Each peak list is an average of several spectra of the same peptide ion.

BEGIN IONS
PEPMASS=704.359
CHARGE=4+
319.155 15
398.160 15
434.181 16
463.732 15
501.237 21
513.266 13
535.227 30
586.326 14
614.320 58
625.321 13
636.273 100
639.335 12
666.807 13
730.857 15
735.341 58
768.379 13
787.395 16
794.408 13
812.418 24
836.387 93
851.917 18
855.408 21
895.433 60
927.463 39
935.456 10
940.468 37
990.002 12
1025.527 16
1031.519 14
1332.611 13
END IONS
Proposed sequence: YTVHLPTNVSEIKPGQDVTVTTDN(deam)GK
How sure: firm, 99%
Mods: deamidation on N24
Calculated mass: 2813.4083 Da
Backbone bonds with an ion: 16 of 25
Residues the ladder does not order: Y1-H4, P6-T7, P14-D17, N24-K26
Interpreted peaks:
y3	319.155
int PGQD	398.160
y4	434.181
b8(2+)	463.732
b4	501.237
b9(2+)	513.266
y5	535.227
a5	586.326
b5	614.320
y6	636.273
y13(2+)	666.807
y14(2+)	730.857
y7	735.341
y15(2+)	787.395
b22(3+)	794.408
b7	812.418
y8	836.387
y16(2+)	851.917
y17(2+)	895.433
y9	935.456
b17(2+)	940.468
b18(2+)	990.002
b9	1025.527
b19-H2O(2+)	1031.519
y13	1332.611

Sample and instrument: Source organism: Zea mays. The fragments were produced by CID.